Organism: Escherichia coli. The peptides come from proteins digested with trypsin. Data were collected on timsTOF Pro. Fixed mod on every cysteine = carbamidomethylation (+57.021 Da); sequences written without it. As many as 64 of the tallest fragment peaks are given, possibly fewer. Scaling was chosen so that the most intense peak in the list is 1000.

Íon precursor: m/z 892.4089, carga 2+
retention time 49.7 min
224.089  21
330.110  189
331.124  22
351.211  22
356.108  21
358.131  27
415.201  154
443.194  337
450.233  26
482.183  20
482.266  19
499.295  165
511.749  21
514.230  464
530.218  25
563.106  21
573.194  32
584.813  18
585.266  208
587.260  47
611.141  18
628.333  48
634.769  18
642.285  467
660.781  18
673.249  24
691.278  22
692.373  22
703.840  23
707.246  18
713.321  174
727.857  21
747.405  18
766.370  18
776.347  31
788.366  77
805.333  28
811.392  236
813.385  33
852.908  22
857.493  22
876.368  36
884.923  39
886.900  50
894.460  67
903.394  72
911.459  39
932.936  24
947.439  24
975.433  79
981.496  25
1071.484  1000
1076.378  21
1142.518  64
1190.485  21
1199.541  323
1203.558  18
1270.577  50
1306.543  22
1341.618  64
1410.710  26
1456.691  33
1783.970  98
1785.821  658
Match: (-17.03)-QAM(+15.99)IAAGAPADCEPQVR, 0.99
Chemical formula: C73H118N22O26S2; Calculated monoisotopic mass: 1782.8029 Da; Matched intensity: 65%; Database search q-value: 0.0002; Source protein: Arginine--tRNA ligase (argS, Q8XCH2); Position in protein: 13-29; Species: Escherichia coli; Observed mass: 1782.803 Da; Residues the ladder does not order: Q1-M3, P9-A10, P14-R17
What each peak is: 499.295 (y4) | 628.333 (y5) | 788.366 (y6) | 903.394 (y7) | 1071.484 (y9) | 1142.518 (y10) | 1199.541 (y11) | 1270.577 (y12) | 1341.618 (y13) | 727.857 (y14²⁺) | 330.110 (b3) | 443.194 (b4) | 514.230 (b5) | 585.266 (b6) | 642.285 (b7) | 713.321 (b8) | 482.266 (y4-NH3) | 450.233 (b5-CH4SO) | 415.201 (a4) | 573.194 (internal-PADCE)